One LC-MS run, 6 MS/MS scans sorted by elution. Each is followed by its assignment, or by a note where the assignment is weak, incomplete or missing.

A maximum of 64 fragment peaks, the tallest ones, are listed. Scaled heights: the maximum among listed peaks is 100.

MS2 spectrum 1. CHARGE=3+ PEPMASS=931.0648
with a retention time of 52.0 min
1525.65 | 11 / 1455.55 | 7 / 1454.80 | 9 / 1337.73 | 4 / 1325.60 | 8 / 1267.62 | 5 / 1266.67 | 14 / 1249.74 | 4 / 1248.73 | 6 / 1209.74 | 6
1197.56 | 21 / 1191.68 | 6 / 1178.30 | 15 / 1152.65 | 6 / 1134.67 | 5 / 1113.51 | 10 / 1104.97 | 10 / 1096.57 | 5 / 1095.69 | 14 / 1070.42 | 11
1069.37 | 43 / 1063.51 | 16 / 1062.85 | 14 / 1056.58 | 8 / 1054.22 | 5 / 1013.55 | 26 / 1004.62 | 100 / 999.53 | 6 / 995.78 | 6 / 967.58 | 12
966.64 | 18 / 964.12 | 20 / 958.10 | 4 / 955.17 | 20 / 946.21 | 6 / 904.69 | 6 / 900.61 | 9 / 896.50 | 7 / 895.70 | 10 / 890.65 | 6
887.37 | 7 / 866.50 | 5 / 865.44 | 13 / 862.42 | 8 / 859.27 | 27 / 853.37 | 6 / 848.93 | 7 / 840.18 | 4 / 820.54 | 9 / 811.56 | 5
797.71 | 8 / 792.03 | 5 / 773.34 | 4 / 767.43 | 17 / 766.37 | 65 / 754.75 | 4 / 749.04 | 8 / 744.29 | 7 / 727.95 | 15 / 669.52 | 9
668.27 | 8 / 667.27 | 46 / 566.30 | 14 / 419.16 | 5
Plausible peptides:
* [Formyl]-SC[Carbamidomethyl]HGNC[Carbamidomethyl]DPIQQEAGGGETVVTFEDR	possible
* S[Formyl]C[Carbamidomethyl]HGNC[Carbamidomethyl]DPIQQEAGGGETVVTFEDR	unlikely
Identified fragments (first sequence):
1525.65 | 11 <b13> / 1455.55 | 7 <unknown> / 1454.80 | 9 <unknown> / 1337.73 | 4 <y13> / 1325.60 | 8 <b11> / 1267.62 | 5 <y12 iso1> / 1266.67 | 14 <y12> / 1249.74 | 4 <unknown> / 1248.73 | 6 <unknown> / 1209.74 | 6 <y11>
1197.56 | 21 <b10> / 1191.68 | 6 <y11-18> / 1178.30 | 15 <b22-18(2+)> / 1152.65 | 6 <unknown> / 1134.67 | 5 <y10-18> / 1113.51 | 10 <b21(2+)> / 1104.97 | 10 <unknown> / 1096.57 | 5 <unknown> / 1095.69 | 14 <y9 or y20-18(2+)> / 1070.42 | 11 <b9 iso1>
1069.37 | 43 <b9> / 1063.51 | 16 <unknown> / 1062.85 | 14 <b20(2+)> / 1056.58 | 8 <unknown> / 1054.22 | 5 <unknown> / 1013.55 | 26 <b19(2+)> / 1004.62 | 100 <b19-18(2+)> / 999.53 | 6 <unknown> / 995.78 | 6 <unknown> / 967.58 | 12 <y8 iso1>
966.64 | 18 <y8> / 964.12 | 20 <b18(2+)> / 958.10 | 4 <y18-18(2+)> / 955.17 | 20 <b18-18(2+)> / 946.21 | 6 <unknown> / 904.69 | 6 <unknown> / 900.61 | 9 <unknown> / 896.50 | 7 <unknown> / 895.70 | 10 <unknown> / 890.65 | 6 <unknown>
887.37 | 7 <unknown> / 866.50 | 5 <y7 iso1> / 865.44 | 13 <y7> / 862.42 | 8 <unknown> / 859.27 | 27 <b7> / 853.37 | 6 <unknown> / 848.93 | 7 <b16(2+)> / 840.18 | 4 <unknown> / 820.54 | 9 <b15(2+)> / 811.56 | 5 <unknown>
797.71 | 8 <unknown> / 792.03 | 5 <b14(2+)> / 773.34 | 4 <unknown> / 767.43 | 17 <y6 iso1> / 766.37 | 65 <y6> / 754.75 | 4 <unknown> / 749.04 | 8 <unknown> / 744.29 | 7 <b6> / 727.95 | 15 <b12(2+)> / 669.52 | 9 <y13(2+)>
668.27 | 8 <y5 iso1> / 667.27 | 46 <y5> / 566.30 | 14 <y4> / 419.16 | 5 <y3>

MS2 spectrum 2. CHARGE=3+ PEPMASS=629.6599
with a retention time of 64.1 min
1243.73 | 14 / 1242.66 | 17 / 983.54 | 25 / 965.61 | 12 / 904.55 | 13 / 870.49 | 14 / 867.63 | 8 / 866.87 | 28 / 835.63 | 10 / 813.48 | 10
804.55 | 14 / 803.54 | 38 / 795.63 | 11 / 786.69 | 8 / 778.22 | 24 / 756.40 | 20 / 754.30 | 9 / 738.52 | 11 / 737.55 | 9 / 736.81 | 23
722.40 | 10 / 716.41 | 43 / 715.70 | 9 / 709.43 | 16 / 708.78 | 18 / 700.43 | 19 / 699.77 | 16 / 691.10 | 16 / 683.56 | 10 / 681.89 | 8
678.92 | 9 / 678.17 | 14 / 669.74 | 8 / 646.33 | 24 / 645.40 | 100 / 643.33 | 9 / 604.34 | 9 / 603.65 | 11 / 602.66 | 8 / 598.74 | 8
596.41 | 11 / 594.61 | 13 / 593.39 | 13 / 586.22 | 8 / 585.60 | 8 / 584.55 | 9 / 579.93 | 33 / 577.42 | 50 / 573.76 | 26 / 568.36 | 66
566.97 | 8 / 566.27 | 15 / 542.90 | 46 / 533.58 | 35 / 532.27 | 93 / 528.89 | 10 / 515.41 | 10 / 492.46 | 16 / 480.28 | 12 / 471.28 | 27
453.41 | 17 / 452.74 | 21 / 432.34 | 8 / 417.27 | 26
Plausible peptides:
* GGSLK[Formyl]GDIGGLTSALDNQR	possible
* [Formyl]-GGSLKGDIGGLTSALDNQR	unlikely
* GGS[Formyl]LKGDIGGLTSALDNQR	unlikely
Identified fragments (first sequence):
1243.73 | 14 <b14 iso1> / 1242.66 | 17 <b14> / 983.54 | 25 <b11> / 965.61 | 12 <unknown> / 904.55 | 13 <y8> / 870.49 | 14 <b10> / 867.63 | 8 <unknown> / 866.87 | 28 <unknown> / 835.63 | 10 <unknown> / 813.48 | 10 <b9>
804.55 | 14 <y7 iso1> / 803.54 | 38 <y7> / 795.63 | 11 <unknown> / 786.69 | 8 <y15(2+)> / 778.22 | 24 <unknown> / 756.40 | 20 <b8> / 754.30 | 9 <unknown> / 738.52 | 11 <unknown> / 737.55 | 9 <unknown> / 736.81 | 23 <unknown>
722.40 | 10 <unknown> / 716.41 | 43 <y6> / 715.70 | 9 <unknown> / 709.43 | 16 <unknown> / 708.78 | 18 <unknown> / 700.43 | 19 <unknown> / 699.77 | 16 <unknown> / 691.10 | 16 <unknown> / 683.56 | 10 <unknown> / 681.89 | 8 <unknown>
678.92 | 9 <unknown> / 678.17 | 14 <unknown> / 669.74 | 8 <unknown> / 646.33 | 24 <y5 iso1> / 645.40 | 100 <y5> / 643.33 | 9 <b7> / 604.34 | 9 <unknown> / 603.65 | 11 <unknown> / 602.66 | 8 <unknown> / 598.74 | 8 <unknown>
596.41 | 11 <unknown> / 594.61 | 13 <unknown> / 593.39 | 13 <unknown> / 586.22 | 8 <unknown> / 585.60 | 8 <unknown> / 584.55 | 9 <unknown> / 579.93 | 33 <unknown> / 577.42 | 50 <b13-18(2+)> / 573.76 | 26 <unknown> / 568.36 | 66 <unknown>
566.97 | 8 <unknown> / 566.27 | 15 <y11(2+)> / 542.90 | 46 <b12(2+)> / 533.58 | 35 <unknown> / 532.27 | 93 <y4> / 528.89 | 10 <unknown> / 515.41 | 10 <unknown> / 492.46 | 16 <b11(2+)> / 480.28 | 12 <unknown> / 471.28 | 27 <b5>
453.41 | 17 <unknown> / 452.74 | 21 <y8(2+)> / 432.34 | 8 <unknown> / 417.27 | 26 <y3>

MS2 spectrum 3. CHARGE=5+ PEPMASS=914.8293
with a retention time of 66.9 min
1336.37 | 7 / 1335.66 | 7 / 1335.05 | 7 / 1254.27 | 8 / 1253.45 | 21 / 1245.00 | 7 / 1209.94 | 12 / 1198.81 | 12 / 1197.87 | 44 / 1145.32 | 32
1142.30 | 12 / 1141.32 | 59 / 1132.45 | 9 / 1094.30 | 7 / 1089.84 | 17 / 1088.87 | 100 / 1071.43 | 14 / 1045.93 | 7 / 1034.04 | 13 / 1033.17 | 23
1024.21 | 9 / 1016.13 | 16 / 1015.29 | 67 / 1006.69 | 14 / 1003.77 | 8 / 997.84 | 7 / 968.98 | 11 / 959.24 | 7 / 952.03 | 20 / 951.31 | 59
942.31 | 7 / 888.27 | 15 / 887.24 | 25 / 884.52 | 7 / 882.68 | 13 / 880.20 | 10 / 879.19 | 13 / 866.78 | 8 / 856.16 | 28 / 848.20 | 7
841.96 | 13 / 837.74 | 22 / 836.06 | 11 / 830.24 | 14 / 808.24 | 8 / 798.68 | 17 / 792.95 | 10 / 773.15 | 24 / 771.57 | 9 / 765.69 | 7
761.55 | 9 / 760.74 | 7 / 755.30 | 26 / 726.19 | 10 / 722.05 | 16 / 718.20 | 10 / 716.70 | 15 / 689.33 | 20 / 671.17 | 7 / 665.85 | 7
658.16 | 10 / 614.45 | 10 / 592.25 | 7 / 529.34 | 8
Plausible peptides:
* KPQSYEDHIESQ[Deamidated]SEDQYSELFQVQEITTDDIDLEPEKR	unlikely
* KPQSYEDHIESQSEDQ[Deamidated]YSELFQVQEITTDDIDLEPEKR	unlikely
* KPQSYEDHIESQSEDQYSELFQ[Deamidated]VQEITTDDIDLEPEKR	unlikely
* KPQSYEDHIESQSEDQYSELFQVQ[Deamidated]EITTDDIDLEPEKR	unlikely
Identified fragments (first sequence):
1336.37 | 7 <unknown> / 1335.66 | 7 <b22(2+)> / 1335.05 | 7 <unknown> / 1254.27 | 8 <unknown> / 1253.45 | 21 <y21(2+)> / 1245.00 | 7 <unknown> / 1209.94 | 12 <y20(2+)> / 1198.81 | 12 <unknown> / 1197.87 | 44 <b20(2+)> / 1145.32 | 32 <y19(2+)>
1142.30 | 12 <unknown> / 1141.32 | 59 <b19(2+)> / 1132.45 | 9 <b19-18(2+)> / 1094.30 | 7 <unknown> / 1089.84 | 17 <unknown> / 1088.87 | 100 <y18(2+)> / 1071.43 | 14 <unknown> / 1045.93 | 7 <unknown> / 1034.04 | 13 <unknown> / 1033.17 | 23 <unknown>
1024.21 | 9 <unknown> / 1016.13 | 16 <unknown> / 1015.29 | 67 <y17(2+)> / 1006.69 | 14 <unknown> / 1003.77 | 8 <unknown> / 997.84 | 7 <unknown> / 968.98 | 11 <unknown> / 959.24 | 7 <unknown> / 952.03 | 20 <b16(2+)> / 951.31 | 59 <y16(2+)>
942.31 | 7 <unknown> / 888.27 | 15 <unknown> / 887.24 | 25 <unknown> / 884.52 | 7 <unknown> / 882.68 | 13 <unknown> / 880.20 | 10 <unknown> / 879.19 | 13 <unknown> / 866.78 | 8 <unknown> / 856.16 | 28 <unknown> / 848.20 | 7 <unknown>
841.96 | 13 <unknown> / 837.74 | 22 <unknown> / 836.06 | 11 <y21(3+)> / 830.24 | 14 <unknown> / 808.24 | 8 <unknown> / 798.68 | 17 <unknown> / 792.95 | 10 <unknown> / 773.15 | 24 <y13(2+)> / 771.57 | 9 <y6> / 765.69 | 7 <unknown>
761.55 | 9 <b19(3+)> / 760.74 | 7 <unknown> / 755.30 | 26 <unknown> / 726.19 | 10 <unknown> / 722.05 | 16 <unknown> / 718.20 | 10 <unknown> / 716.70 | 15 <unknown> / 689.33 | 20 <unknown> / 671.17 | 7 <unknown> / 665.85 | 7 <y11(2+)>
658.16 | 10 <y5 or b11(2+)> / 614.45 | 10 <b10(2+)> / 592.25 | 7 <unknown> / 529.34 | 8 <y4>

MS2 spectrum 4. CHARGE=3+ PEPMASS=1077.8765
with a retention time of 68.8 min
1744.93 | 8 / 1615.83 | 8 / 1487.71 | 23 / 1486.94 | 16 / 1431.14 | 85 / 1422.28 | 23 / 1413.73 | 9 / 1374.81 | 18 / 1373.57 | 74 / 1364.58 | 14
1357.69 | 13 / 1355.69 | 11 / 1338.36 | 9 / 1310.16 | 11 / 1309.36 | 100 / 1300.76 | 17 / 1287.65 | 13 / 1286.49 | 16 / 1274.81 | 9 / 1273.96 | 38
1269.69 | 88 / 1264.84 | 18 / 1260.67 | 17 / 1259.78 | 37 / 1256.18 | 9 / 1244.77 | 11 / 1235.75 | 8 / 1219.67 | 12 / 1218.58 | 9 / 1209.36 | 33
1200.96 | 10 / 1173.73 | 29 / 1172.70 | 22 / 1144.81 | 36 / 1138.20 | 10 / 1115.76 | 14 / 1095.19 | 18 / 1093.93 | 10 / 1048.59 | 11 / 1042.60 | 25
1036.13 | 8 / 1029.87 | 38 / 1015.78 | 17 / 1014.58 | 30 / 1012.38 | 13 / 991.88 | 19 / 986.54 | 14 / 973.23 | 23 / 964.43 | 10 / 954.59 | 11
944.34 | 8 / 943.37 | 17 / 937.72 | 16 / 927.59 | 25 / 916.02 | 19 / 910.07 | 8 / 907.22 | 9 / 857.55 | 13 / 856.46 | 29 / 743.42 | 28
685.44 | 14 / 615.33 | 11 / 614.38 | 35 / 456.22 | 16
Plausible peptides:
* AWIDKAEEVMLAEENKNSGTSALEGTPLAR via the M+1 peak	probable
* AWIDKAEEVMLAEENKN[Deamidated]SGTSALEGTPLAR	unlikely
Identified fragments (first sequence):
1744.93 | 8 <y17> / 1615.83 | 8 <b14 or y16> / 1487.71 | 23 <y28(2+)> / 1486.94 | 16 <unknown> / 1431.14 | 85 <y27(2+)> / 1422.28 | 23 <unknown> / 1413.73 | 9 <unknown> / 1374.81 | 18 <unknown> / 1373.57 | 74 <y26(2+) or y14> / 1364.58 | 14 <unknown>
1357.69 | 13 <b12> / 1355.69 | 11 <y14-18> / 1338.36 | 9 <unknown> / 1310.16 | 11 <unknown> / 1309.36 | 100 <y25(2+) or b24(2+)> / 1300.76 | 17 <unknown> / 1287.65 | 13 <unknown> / 1286.49 | 16 <unknown> / 1274.81 | 9 <unknown> / 1273.96 | 38 <y24(2+)>
1269.69 | 88 <b11-17> / 1264.84 | 18 <y24-18(2+)> / 1260.67 | 17 <y13 iso1> / 1259.78 | 37 <y13> / 1256.18 | 9 <unknown> / 1244.77 | 11 <b23(2+)> / 1235.75 | 8 <b23-18(2+)> / 1219.67 | 12 <unknown> / 1218.58 | 9 <unknown> / 1209.36 | 33 <y23(2+)>
1200.96 | 10 <unknown> / 1173.73 | 29 <b10> / 1172.70 | 22 <y12> / 1144.81 | 36 <y22(2+)> / 1138.20 | 10 <unknown> / 1115.76 | 14 <y11> / 1095.19 | 18 <y21(2+)> / 1093.93 | 10 <unknown> / 1048.59 | 11 <unknown> / 1042.60 | 25 <b9>
1036.13 | 8 <unknown> / 1029.87 | 38 <y20(2+) or b18(2+)> / 1015.78 | 17 <unknown> / 1014.58 | 30 <y10> / 1012.38 | 13 <unknown> / 991.88 | 19 <unknown> / 986.54 | 14 <b17(2+)> / 973.23 | 23 <y19(2+)> / 964.43 | 10 <unknown> / 954.59 | 11 <unknown>
944.34 | 8 <b8 iso1> / 943.37 | 17 <b8> / 937.72 | 16 <y18(2+)> / 927.59 | 25 <y9> / 916.02 | 19 <y26(3+)> / 910.07 | 8 <unknown> / 907.22 | 9 <unknown> / 857.55 | 13 <unknown> / 856.46 | 29 <y8 or b15-18(2+)> / 743.42 | 28 <y7>
685.44 | 14 <b6> / 615.33 | 11 <unknown> / 614.38 | 35 <y6 or b5> / 456.22 | 16 <y4>

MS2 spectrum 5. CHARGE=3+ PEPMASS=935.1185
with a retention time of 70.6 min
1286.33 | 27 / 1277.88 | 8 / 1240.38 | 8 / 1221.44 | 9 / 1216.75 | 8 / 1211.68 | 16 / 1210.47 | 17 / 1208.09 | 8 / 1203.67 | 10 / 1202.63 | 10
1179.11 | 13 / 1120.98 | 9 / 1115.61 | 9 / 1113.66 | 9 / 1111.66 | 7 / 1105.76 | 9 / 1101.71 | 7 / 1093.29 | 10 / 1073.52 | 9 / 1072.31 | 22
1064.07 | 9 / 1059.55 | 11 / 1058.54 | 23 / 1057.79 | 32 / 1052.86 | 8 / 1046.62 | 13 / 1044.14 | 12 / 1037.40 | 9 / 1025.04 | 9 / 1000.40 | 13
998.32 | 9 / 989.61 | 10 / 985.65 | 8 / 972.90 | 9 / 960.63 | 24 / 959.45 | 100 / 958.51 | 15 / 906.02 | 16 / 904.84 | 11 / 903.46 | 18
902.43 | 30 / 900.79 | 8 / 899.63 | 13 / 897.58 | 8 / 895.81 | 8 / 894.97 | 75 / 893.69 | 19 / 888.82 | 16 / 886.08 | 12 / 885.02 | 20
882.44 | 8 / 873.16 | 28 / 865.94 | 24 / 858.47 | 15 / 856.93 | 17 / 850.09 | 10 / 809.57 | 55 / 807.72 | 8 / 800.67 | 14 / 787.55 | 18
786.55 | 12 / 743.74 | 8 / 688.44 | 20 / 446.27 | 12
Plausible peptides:
* DAALTEQEAEGSSEQALLGDVQ[Deamidated]LDVGR via the M+1 peak	likely
Identified fragments:
1286.33 | 27 <b25(2+)> / 1277.88 | 8 <unknown> / 1240.38 | 8 <unknown> / 1221.44 | 9 <unknown> / 1216.75 | 8 <y23(2+)> / 1211.68 | 16 <unknown> / 1210.47 | 17 <unknown> / 1208.09 | 8 <unknown> / 1203.67 | 10 <unknown> / 1202.63 | 10 <b12>
1179.11 | 13 <b23(2+)> / 1120.98 | 9 <unknown> / 1115.61 | 9 <b11> / 1113.66 | 9 <unknown> / 1111.66 | 7 <unknown> / 1105.76 | 9 <unknown> / 1101.71 | 7 <y21(2+)> / 1093.29 | 10 <unknown> / 1073.52 | 9 <unknown> / 1072.31 | 22 <unknown>
1064.07 | 9 <unknown> / 1059.55 | 11 <unknown> / 1058.54 | 23 <unknown> / 1057.79 | 32 <b21(2+)> / 1052.86 | 8 <unknown> / 1046.62 | 13 <unknown> / 1044.14 | 12 <unknown> / 1037.40 | 9 <unknown> / 1025.04 | 9 <unknown> / 1000.40 | 13 <unknown>
998.32 | 9 <unknown> / 989.61 | 10 <unknown> / 985.65 | 8 <unknown> / 972.90 | 9 <unknown> / 960.63 | 24 <y9 iso1> / 959.45 | 100 <y9> / 958.51 | 15 <unknown> / 906.02 | 16 <unknown> / 904.84 | 11 <unknown> / 903.46 | 18 <y8 iso1>
902.43 | 30 <y8> / 900.79 | 8 <unknown> / 899.63 | 13 <unknown> / 897.58 | 8 <unknown> / 895.81 | 8 <unknown> / 894.97 | 75 <unknown> / 893.69 | 19 <unknown> / 888.82 | 16 <unknown> / 886.08 | 12 <unknown> / 885.02 | 20 <unknown>
882.44 | 8 <unknown> / 873.16 | 28 <y17(2+)> / 865.94 | 24 <b17(2+)> / 858.47 | 15 <b8> / 856.93 | 17 <unknown> / 850.09 | 10 <unknown> / 809.57 | 55 <b16(2+)> / 807.72 | 8 <unknown> / 800.67 | 14 <unknown> / 787.55 | 18 <y7>
786.55 | 12 <unknown> / 743.74 | 8 <unknown> / 688.44 | 20 <y6> / 446.27 | 12 <y4>

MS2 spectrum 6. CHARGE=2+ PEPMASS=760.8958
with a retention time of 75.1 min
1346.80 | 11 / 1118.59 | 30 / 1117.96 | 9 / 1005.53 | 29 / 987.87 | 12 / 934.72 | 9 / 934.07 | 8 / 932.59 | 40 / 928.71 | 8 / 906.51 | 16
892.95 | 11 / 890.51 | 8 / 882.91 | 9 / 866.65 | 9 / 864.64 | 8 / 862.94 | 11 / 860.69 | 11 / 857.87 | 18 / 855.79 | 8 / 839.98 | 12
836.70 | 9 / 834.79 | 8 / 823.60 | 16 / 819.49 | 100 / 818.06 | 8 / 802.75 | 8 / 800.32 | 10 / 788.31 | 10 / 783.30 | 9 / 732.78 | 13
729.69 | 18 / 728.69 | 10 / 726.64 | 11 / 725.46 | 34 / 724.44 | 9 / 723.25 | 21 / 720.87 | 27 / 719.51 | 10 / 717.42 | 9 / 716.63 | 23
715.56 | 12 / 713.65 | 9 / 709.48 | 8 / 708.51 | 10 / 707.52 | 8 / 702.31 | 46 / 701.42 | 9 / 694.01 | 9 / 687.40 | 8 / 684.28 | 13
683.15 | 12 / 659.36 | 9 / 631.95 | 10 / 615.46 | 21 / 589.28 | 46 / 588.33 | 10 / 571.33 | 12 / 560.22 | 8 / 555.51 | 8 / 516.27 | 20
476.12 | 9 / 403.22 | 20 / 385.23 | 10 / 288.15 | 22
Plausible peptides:
* [Formyl]-TEC[Carbamidomethyl]GLLGFVLDLR	likely
* T[Formyl]EC[Carbamidomethyl]GLLGFVLDLR	unlikely
Identified fragments (first sequence):
1346.80 | 11 <b12> / 1118.59 | 30 <b10> / 1117.96 | 9 <unknown> / 1005.53 | 29 <b9> / 987.87 | 12 <unknown> / 934.72 | 9 <unknown> / 934.07 | 8 <unknown> / 932.59 | 40 <y8> / 928.71 | 8 <unknown> / 906.51 | 16 <b8>
892.95 | 11 <unknown> / 890.51 | 8 <unknown> / 882.91 | 9 <unknown> / 866.65 | 9 <unknown> / 864.64 | 8 <unknown> / 862.94 | 11 <unknown> / 860.69 | 11 <unknown> / 857.87 | 18 <unknown> / 855.79 | 8 <unknown> / 839.98 | 12 <unknown>
836.70 | 9 <unknown> / 834.79 | 8 <unknown> / 823.60 | 16 <unknown> / 819.49 | 100 <y7> / 818.06 | 8 <unknown> / 802.75 | 8 <unknown> / 800.32 | 10 <unknown> / 788.31 | 10 <unknown> / 783.30 | 9 <unknown> / 732.78 | 13 <unknown>
729.69 | 18 <unknown> / 728.69 | 10 <unknown> / 726.64 | 11 <unknown> / 725.46 | 34 <unknown> / 724.44 | 9 <unknown> / 723.25 | 21 <unknown> / 720.87 | 27 <unknown> / 719.51 | 10 <unknown> / 717.42 | 9 <unknown> / 716.63 | 23 <unknown>
715.56 | 12 <unknown> / 713.65 | 9 <unknown> / 709.48 | 8 <unknown> / 708.51 | 10 <unknown> / 707.52 | 8 <unknown> / 702.31 | 46 <b6> / 701.42 | 9 <unknown> / 694.01 | 9 <unknown> / 687.40 | 8 <y12-18(2+)> / 684.28 | 13 <b6-18>
683.15 | 12 <unknown> / 659.36 | 9 <unknown> / 631.95 | 10 <y11(2+)> / 615.46 | 21 <y5> / 589.28 | 46 <b5> / 588.33 | 10 <unknown> / 571.33 | 12 <b5-18> / 560.22 | 8 <unknown> / 555.51 | 8 <unknown> / 516.27 | 20 <y4>
476.12 | 9 <b4> / 403.22 | 20 <y3> / 385.23 | 10 <y3-18> / 288.15 | 22 <y2>

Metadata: The study's record names Mus musculus and Rattus norvegicus. Sample details: material: brain membrane fraction; treatment: affinity purification with anti-CAC1E; method: Orbitrap Elite, CID top10. Enzyme used for proteolysis: trypsin. Fragmentation used: CID. Fragment masses are of low resolution, good to about 0.5 m/z.